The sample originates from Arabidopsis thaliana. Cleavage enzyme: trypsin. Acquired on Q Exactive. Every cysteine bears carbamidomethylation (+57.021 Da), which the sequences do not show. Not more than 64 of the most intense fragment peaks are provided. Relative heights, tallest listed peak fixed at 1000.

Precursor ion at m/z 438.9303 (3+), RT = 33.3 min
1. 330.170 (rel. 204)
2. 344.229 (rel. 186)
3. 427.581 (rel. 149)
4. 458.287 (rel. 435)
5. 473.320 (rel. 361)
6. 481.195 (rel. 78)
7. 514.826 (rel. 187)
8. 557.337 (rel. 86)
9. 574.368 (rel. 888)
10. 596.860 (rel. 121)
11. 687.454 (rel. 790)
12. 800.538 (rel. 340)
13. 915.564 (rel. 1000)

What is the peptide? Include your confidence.
1) NATIDILTGLKR | very high, 99%

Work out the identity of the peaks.
* 344.229 = y6^2+
* 458.287 = y8^2+
* 473.320 = y4
* 514.826 = y9^2+
* 557.337 = y5-NH3
* 574.368 = y5
* 687.454 = y6
* 800.538 = y7
* 915.564 = y8

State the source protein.
Phosphoglucan phosphatase DSP4, chloroplastic (DSP4, Q9FEB5), residues 243 to 254; number of other genes with the same peptide: 3.

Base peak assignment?
At m/z 915.564: y8, corresponding to the last 8 residues (DILTGLKR), charge 1+.